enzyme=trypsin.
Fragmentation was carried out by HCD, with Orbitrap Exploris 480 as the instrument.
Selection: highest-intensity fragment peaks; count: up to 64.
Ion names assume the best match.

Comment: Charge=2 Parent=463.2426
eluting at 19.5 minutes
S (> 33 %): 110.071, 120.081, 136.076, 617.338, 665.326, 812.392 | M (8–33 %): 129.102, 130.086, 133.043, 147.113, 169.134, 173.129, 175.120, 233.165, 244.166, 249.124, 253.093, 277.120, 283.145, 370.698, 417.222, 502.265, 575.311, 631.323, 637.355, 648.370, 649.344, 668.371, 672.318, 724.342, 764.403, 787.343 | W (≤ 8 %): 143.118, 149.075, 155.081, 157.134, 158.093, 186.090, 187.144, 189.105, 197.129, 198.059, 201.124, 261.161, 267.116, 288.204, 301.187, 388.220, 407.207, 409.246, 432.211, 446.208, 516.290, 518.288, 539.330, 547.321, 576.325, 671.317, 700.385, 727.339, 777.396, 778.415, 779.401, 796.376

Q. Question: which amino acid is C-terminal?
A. Lysine, symbol K.

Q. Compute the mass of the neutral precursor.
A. With 1.00728 as the proton mass, (m/z − 1.00728) × 2 = 924.471 Da.

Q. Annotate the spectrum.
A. 147.113 is y1; 244.166 is y2; 301.187 is y3; 388.220 is y4; 502.265 is y5; 665.326 is y6; 812.392 is y7; 261.161 is b2; 129.102 is y1-H2O; 130.086 is y1-NH3; 233.165 is a2; 120.081 is Imm-F; 136.076 is Imm-Y

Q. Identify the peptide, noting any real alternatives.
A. IFYNSGPK - 99%

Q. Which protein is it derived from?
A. Tudor domain-containing protein 3 (Tdrd3, Q91W18), residues 617 to 624.